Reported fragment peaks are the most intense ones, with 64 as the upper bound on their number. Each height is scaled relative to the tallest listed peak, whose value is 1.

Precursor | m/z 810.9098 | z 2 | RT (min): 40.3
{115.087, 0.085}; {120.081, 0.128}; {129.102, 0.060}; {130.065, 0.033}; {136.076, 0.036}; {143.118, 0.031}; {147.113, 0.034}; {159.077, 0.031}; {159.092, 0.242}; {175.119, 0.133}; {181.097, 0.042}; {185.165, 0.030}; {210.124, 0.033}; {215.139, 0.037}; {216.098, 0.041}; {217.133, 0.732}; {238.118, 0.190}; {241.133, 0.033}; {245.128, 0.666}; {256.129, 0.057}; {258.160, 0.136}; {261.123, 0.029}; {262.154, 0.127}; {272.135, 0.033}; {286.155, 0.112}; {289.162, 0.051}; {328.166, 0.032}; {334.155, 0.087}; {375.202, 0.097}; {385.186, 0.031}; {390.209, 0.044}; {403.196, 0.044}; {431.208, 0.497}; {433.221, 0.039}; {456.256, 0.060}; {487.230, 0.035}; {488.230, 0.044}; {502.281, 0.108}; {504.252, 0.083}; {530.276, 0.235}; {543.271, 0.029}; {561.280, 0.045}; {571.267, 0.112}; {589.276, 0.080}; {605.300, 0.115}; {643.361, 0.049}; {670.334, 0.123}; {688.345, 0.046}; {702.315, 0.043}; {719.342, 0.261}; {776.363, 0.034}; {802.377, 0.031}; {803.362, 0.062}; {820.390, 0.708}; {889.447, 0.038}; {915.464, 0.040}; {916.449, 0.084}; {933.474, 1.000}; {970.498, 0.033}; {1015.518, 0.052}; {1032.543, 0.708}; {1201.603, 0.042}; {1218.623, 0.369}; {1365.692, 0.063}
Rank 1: GTPFWVITNTNTNR
Certainty: confident
Theoretical neutral mass: 1619.8056 Da
Share of listed intensity explained: 89%
Bond coverage: 12 of 13
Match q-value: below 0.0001
Precursor neutral mass: 1619.805 Da
Order taken from the database: G1-T2
Peak assignments: 933.474 = y8; 217.133 = PF-CO internal; 1032.543 = y9; 820.390 = y7; 245.128 = PF internal; 431.208 = PFW internal; 1218.623 = y10; 719.342 = y6; 159.092 = imm. W; 530.276 = PFWV internal; 238.118 = b3-H2O; 258.160 = WV-CO internal; 175.119 = y1; 120.081 = imm. F; 670.334 = b6-H2O; 605.300 = y5; 286.155 = WV internal; 571.267 = b5-H2O; 375.202 = a4; 334.155 = FW internal; 916.449 = y8-NH3; 504.252 = y4; 589.276 = b5; 1365.692 = y11; 803.362 = y7-NH3; 256.129 = b3; 1015.518 = y9-NH3; 289.162 = y2; 643.361 = PFWVI internal; 688.345 = b6; 561.280 = a5; 390.209 = y3; 403.196 = b4; 702.315 = y6-NH3; 1201.603 = y10-NH3; 216.098 = TN internal; 915.464 = y8-H2O; 433.221 = FWV internal; 215.139 = IT internal; 487.230 = y4-NH3; 272.135 = y2-NH3; 385.186 = b4-H2O; 159.077 = b2; 802.377 = y7-H2O

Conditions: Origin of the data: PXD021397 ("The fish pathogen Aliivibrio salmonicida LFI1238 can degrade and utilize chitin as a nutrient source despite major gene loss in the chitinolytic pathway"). Species: Aliivibrio salmonicida LFI1238. The study tests whether the fish pathogen Aliivibrio salmonicida LFI1238 can degrade and use chitin despite gene decay in its chitinolytic pathway. Proteomics was done on cultures grown on beta-chitin as the sole carbon source, split into supernatant, cell pellet and substrate-bound fractions, to detect the chitinase and lytic polysaccharide monooxygenases. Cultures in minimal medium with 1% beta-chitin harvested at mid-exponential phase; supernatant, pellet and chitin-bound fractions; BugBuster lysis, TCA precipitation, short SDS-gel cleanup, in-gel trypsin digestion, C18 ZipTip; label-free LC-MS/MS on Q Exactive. Proteins were cut into peptides with trypsin. Acquisition: HCD on Q Exactive.